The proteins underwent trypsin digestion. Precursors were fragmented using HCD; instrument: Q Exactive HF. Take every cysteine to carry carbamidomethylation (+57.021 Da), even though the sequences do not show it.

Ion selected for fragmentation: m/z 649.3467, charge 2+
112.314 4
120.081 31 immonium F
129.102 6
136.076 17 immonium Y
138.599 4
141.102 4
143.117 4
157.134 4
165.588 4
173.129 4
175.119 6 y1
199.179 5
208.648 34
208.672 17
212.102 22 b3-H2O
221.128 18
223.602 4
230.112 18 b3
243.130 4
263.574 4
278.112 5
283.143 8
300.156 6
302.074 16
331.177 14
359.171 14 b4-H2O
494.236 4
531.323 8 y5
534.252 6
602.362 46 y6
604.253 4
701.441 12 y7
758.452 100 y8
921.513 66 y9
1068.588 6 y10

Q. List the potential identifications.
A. {"GATFYGVATALAR": "99%"}

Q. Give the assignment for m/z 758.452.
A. It is y8 at m/z 758.452: the last 8 residues (GVATALAR), charge 1+.

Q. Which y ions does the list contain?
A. y1, y5, y6, y7, y8, y9 and y10.

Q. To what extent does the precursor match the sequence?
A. The error is -2.9 ppm relative to the theoretical m/z of 649.3486.

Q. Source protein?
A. L-lactate dehydrogenase (ldh, A0A3S6QTM8, Liquorilactobacillus nagelii), residues 231 to 243; it is shared, with other genes numbering 1.